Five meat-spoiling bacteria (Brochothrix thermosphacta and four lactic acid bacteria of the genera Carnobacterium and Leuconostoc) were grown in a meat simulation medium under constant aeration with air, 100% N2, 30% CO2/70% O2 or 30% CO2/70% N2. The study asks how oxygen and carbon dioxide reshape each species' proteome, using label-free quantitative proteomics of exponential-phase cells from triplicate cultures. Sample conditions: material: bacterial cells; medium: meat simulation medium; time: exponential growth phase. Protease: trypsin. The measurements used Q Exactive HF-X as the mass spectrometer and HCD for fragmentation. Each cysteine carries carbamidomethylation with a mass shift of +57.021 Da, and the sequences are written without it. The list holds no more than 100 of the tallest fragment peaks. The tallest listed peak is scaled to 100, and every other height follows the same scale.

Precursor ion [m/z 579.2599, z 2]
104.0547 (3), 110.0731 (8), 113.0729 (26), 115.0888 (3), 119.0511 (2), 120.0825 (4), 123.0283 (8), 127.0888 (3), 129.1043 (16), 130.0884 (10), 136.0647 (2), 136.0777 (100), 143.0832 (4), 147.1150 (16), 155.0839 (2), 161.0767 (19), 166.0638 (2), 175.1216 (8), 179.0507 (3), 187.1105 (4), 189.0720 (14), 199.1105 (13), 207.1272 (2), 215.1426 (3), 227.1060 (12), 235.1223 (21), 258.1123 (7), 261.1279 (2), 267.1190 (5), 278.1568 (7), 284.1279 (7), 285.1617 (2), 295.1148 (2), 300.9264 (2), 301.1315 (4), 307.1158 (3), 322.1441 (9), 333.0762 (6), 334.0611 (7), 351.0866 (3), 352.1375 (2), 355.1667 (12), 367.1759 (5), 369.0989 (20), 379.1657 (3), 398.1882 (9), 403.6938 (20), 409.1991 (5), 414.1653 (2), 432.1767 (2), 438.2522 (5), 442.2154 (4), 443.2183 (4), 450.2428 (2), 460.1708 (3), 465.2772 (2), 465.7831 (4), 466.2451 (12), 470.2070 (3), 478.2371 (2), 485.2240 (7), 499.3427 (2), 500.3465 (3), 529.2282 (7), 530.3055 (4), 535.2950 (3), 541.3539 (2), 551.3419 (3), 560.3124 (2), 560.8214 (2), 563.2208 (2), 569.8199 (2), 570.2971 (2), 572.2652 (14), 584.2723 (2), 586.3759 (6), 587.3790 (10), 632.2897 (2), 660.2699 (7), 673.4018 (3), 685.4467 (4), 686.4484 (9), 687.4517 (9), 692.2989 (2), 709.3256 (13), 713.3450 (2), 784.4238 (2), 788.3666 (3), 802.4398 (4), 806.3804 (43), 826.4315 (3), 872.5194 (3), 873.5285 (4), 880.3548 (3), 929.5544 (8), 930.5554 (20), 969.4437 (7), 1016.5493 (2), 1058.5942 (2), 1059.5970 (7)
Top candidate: GMYPHYMMK [0.99]
Error: +15.9 ppm
Intensity explained: 53%
Cleavages seen: 7 of 8
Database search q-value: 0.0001
Species: Brochothrix thermosphacta
Neutral mass: 1156.505 Da
Ion assignments: 104.0547: imm M; 110.0731: imm H; 129.1043: y1-18; 130.0884: y1-17; 136.0777: imm Y; 147.1150: y1; 161.0767: a2; 189.0720: b2; 207.1272: internal PH-28; 235.1223: internal PH; 261.1279: y2-17; 267.1190: internal MY-28; 278.1568: y2; 295.1148: internal MY; 301.1315: internal HY; 352.1375: b3; 355.1667: y5^2; 398.1882: internal YPH; 403.6938: y6^2; 409.1991: y3; 432.1767: internal HYM; 485.2240: y7^2; 529.2282: internal MYPH; 563.2208: internal HYMM; 572.2652: y4; 660.2699: internal PHYMM; 692.2989: y5-17; 709.3256: y5; 806.3804: y6; 880.3548: b7; 969.4437: y7
Further peaks fit a co-eluting peptide: AADVELVNAEK/2 at m/z 579.81, with 143.0832: b2; 258.1123: b3; 560.3124: y5; 673.4018: y6; 802.4398: y7